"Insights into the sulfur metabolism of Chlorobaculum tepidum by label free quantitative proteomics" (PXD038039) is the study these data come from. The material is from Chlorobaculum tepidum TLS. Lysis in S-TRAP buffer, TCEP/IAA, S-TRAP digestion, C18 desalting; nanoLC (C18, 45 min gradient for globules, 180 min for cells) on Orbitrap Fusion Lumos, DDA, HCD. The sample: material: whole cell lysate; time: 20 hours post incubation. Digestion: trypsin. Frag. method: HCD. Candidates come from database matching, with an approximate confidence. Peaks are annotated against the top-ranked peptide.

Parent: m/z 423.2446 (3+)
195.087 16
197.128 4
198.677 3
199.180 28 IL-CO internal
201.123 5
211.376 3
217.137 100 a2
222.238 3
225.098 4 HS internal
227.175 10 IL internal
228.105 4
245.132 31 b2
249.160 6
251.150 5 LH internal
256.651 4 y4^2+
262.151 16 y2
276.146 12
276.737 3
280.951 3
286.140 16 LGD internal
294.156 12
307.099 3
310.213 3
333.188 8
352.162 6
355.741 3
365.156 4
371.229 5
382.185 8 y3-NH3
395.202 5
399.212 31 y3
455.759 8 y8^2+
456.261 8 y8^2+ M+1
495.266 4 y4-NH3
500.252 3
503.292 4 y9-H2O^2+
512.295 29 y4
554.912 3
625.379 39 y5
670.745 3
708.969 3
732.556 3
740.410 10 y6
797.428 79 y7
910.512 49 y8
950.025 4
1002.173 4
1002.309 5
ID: IMILGDILHSR - almost certain, 99%
Modified residues: none; Chemical formula: C56H98N16O15S; Explained intensity: 78%; Source protein: Aspartate carbamoyltransferase catalytic subunit (pyrB, Q8KBI7); Position in protein: 156-166; Species: Chlorobaculum tepidum